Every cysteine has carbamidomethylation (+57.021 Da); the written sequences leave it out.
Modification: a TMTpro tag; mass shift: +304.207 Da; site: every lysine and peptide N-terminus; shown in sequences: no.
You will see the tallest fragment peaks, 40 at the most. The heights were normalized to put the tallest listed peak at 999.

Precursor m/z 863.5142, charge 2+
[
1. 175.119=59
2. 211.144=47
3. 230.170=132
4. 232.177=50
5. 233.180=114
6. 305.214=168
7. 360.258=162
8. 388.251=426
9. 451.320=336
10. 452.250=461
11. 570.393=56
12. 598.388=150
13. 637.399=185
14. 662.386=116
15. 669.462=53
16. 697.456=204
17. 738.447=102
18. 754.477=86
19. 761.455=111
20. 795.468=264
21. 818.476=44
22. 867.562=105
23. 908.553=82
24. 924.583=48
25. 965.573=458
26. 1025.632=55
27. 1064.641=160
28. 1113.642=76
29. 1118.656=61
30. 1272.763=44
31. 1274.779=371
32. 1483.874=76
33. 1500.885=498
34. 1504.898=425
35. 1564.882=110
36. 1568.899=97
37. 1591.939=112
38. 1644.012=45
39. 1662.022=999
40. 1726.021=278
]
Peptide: M(ox)PLVGLGTWK
Est. probability: 0.99
Runners-up: none close
Calculated mass: 1725.0144 Da
Explained intensity: 51%
Cleavages seen: 8 of 9
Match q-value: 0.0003
Taxon: Python bivittatus
Residues the ladder does not order: P2-L3
Ion assignments:
[
1. 175.119=59 <unassigned>
2. 211.144=47 <unassigned>
3. 230.170=132 <unassigned>
4. 232.177=50 <unassigned>
5. 233.180=114 <unassigned>
6. 305.214=168 <intact tag>
7. 360.258=162 <unassigned>
8. 388.251=426 <unassigned>
9. 451.320=336 <y1+>
10. 452.250=461 <b1+>
11. 570.393=56 <unassigned>
12. 598.388=150 <b3-CH4SO+>
13. 637.399=185 <y2+>
14. 662.386=116 <b3+>
15. 669.462=53 <unassigned>
16. 697.456=204 <b4-CH4SO+>
17. 738.447=102 <y3+>
18. 754.477=86 <b5-CH4SO+>
19. 761.455=111 <b4+>
20. 795.468=264 <y4+>
21. 818.476=44 <b5+>
22. 867.562=105 <b6-CH4SO+>
23. 908.553=82 <y5+>
24. 924.583=48 <b7-CH4SO+>
25. 965.573=458 <y6+>
26. 1025.632=55 <b8-CH4SO+>
27. 1064.641=160 <y7+>
28. 1113.642=76 <unassigned>
29. 1118.656=61 <unassigned>
30. 1272.763=44 <unassigned>
31. 1274.779=371 <y9+>
32. 1483.874=76 <unassigned>
33. 1500.885=498 <unassigned>
34. 1504.898=425 <unassigned>
35. 1564.882=110 <unassigned>
36. 1568.899=97 <unassigned>
37. 1591.939=112 <unassigned>
38. 1644.012=45 <unassigned>
39. 1662.022=999 <unassigned>
40. 1726.021=278 <precursor+>
]

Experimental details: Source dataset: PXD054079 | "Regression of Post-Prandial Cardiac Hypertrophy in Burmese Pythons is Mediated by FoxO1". This one is from Python bivittatus. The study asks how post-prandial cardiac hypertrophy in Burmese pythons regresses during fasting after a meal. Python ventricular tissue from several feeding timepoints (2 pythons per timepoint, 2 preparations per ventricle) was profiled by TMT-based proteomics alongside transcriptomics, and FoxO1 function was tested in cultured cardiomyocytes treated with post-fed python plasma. The sample: material: heart ventricle tissue; mixed: pooled feeding timepoints (TMT multiplex). Peptides were produced with trypsin as the protease. Instrument of acquisition: Q Exactive HF-X. Fragment m/z values are singly charged equivalents where a charge could be assigned, and as recorded otherwise.